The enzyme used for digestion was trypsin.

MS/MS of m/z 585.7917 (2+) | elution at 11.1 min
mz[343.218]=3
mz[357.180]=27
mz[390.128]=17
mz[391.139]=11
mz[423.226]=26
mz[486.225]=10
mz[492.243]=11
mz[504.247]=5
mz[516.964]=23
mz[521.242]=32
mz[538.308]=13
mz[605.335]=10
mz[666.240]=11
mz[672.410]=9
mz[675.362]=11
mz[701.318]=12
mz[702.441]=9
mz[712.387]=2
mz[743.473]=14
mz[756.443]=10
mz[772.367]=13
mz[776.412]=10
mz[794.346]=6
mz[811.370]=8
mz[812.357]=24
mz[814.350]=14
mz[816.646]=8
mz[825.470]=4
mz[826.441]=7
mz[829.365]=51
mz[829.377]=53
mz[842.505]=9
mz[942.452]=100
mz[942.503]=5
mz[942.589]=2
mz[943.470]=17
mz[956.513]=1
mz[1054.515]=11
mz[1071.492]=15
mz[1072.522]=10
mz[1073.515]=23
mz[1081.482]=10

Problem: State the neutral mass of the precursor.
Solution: 1169.569 Da, obtained as 2 × (m/z − 1.00728).

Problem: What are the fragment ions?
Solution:
| m/z | ion |
|---|---|
| 357.18 | internal IQD |
| 423.23 | y3 |
| 486.23 | internal EIQD |
| 701.32 | y5 |
| 811.37 | y6-H2O |
| 812.36 | y6-NH3 |
| 829.38 | y6 |

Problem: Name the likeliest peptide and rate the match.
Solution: VEIQDYFEK
Certainty: confident
Alternative assignments: none close

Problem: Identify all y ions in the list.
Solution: y3, y5 and y6.

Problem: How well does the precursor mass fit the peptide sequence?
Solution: The mass error is +7.2 ppm, as the calculated m/z is 585.7875.

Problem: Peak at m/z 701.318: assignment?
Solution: What appears at m/z 701.318 is y5, namely the last 5 residues (DYFEK), charge 1+.